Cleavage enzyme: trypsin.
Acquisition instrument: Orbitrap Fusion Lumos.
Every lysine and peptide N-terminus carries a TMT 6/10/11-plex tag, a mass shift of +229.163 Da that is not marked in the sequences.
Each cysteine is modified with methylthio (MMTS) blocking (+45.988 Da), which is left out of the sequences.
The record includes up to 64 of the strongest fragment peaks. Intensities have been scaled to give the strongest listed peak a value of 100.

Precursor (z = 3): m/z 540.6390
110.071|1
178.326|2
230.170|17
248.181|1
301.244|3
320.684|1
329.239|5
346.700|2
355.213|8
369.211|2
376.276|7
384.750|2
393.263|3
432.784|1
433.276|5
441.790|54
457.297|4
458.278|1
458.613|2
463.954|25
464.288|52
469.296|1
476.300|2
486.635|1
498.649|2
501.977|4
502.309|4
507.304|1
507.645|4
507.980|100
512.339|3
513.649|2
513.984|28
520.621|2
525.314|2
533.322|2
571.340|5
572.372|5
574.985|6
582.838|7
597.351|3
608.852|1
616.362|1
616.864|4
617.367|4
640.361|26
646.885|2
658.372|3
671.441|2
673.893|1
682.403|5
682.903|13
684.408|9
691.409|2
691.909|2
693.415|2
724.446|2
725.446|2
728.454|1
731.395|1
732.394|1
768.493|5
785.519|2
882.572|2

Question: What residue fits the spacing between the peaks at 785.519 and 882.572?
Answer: Spacing 97.053 -> proline (P), residue mass 97.053.

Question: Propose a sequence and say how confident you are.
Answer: VQNS[+79.9663]PPVGRK, 0.99

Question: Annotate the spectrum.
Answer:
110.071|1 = unassigned
178.326|2 = unassigned
230.170|17 = intact tag
248.181|1 = unassigned
301.244|3 = a1
320.684|1 = unassigned
329.239|5 = b1
346.700|2 = unassigned
355.213|8 = unassigned
369.211|2 = unassigned
376.276|7 = y1
384.750|2 = y5-NH3++
393.263|3 = y5++
432.784|1 = unassigned
433.276|5 = y6-NH3++
441.790|54 = y6++
457.297|4 = b2
458.278|1 = unassigned
458.613|2 = unassigned
463.954|25 = unassigned
464.288|52 = unassigned
469.296|1 = unassigned
476.300|2 = y7-H3PO4++
486.635|1 = unassigned
498.649|2 = unassigned
501.977|4 = unassigned
502.309|4 = unassigned
507.304|1 = int. PPVGR
507.645|4 = unassigned
507.980|100 = precursor-H3PO4+++
512.339|3 = unassigned
513.649|2 = unassigned
513.984|28 = unassigned
520.621|2 = unassigned
525.314|2 = unassigned
533.322|2 = y8-H3PO4++
571.340|5 = b3
572.372|5 = y3-NH3
574.985|6 = unassigned
582.838|7 = unassigned
597.351|3 = y9-H3PO4++
608.852|1 = unassigned
616.362|1 = unassigned
616.864|4 = unassigned
617.367|4 = unassigned
640.361|26 = b4-H3PO4
646.885|2 = unassigned
658.372|3 = unassigned
671.441|2 = y4-NH3
673.893|1 = unassigned
682.403|5 = unassigned
682.903|13 = unassigned
684.408|9 = unassigned
691.409|2 = unassigned
691.909|2 = unassigned
693.415|2 = unassigned
724.446|2 = unassigned
725.446|2 = unassigned
728.454|1 = unassigned
731.395|1 = unassigned
732.394|1 = unassigned
768.493|5 = y5-NH3
785.519|2 = y5
882.572|2 = y6

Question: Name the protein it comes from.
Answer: Transforming acidic coiled-coil-containing protein 2 (Tacc2, Q9JJG0), residues 416 to 425.

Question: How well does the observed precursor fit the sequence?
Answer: Calculated m/z 540.6393 implies an error of -0.6 ppm.

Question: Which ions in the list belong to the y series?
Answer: y1, y5 and y6.

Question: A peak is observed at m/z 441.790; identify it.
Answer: m/z: 441.790 | Ion: y6++ | Description: the last 6 residues (PPVGRK), charge 2+